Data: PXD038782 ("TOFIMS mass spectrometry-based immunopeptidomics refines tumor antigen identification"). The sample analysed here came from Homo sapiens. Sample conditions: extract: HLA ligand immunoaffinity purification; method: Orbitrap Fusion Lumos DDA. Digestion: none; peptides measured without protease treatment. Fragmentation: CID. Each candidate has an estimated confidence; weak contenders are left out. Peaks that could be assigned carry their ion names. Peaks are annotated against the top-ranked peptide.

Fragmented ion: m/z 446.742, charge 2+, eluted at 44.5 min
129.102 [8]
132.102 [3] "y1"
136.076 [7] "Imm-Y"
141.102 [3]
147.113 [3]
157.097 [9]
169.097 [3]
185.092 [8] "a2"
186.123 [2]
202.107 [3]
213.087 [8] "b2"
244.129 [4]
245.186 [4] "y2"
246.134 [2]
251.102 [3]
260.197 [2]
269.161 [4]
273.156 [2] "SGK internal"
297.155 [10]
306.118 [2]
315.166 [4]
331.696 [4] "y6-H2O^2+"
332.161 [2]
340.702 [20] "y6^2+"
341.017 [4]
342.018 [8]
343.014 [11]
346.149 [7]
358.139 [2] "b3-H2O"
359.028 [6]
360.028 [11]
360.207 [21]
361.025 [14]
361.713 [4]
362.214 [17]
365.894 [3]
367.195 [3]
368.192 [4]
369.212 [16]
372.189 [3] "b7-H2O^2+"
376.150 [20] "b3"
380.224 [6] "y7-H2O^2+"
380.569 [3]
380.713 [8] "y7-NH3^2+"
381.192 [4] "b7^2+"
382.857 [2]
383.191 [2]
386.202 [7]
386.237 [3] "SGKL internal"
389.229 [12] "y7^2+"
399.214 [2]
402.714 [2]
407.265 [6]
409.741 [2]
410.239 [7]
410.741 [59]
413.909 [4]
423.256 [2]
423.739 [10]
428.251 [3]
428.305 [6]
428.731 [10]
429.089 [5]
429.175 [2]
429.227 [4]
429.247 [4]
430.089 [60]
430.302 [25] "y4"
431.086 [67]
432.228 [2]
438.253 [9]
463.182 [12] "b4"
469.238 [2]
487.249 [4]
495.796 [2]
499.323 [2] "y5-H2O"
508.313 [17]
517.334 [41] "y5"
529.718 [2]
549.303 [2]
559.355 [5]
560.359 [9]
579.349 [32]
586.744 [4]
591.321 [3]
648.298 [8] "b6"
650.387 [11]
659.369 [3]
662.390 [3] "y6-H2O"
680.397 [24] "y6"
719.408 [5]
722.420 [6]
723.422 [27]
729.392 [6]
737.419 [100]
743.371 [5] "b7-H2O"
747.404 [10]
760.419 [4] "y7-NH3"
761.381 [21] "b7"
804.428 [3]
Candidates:
#1 DPYSGKLI (prob. 99%)
PTMs: none
Chemical formula: C41H65N9O13
Bonds covered: 6 of 7
Precursor neutral mass: 891.469 Da
Residues whose order the peaks leave open: G5-K6
Probable co-eluting peptide: GVSAATFLK, charge 2, m/z 447.26; its peaks: 147.113 y1 | 157.097 b2 | 244.129 b3 | 260.197 y2 | 315.166 b4 | 386.202 b5 | 407.265 y3 | 487.249 b6 | 508.313 y4 | 579.349 y5 | 650.387 y6 | 737.419 y7 | 747.404 b8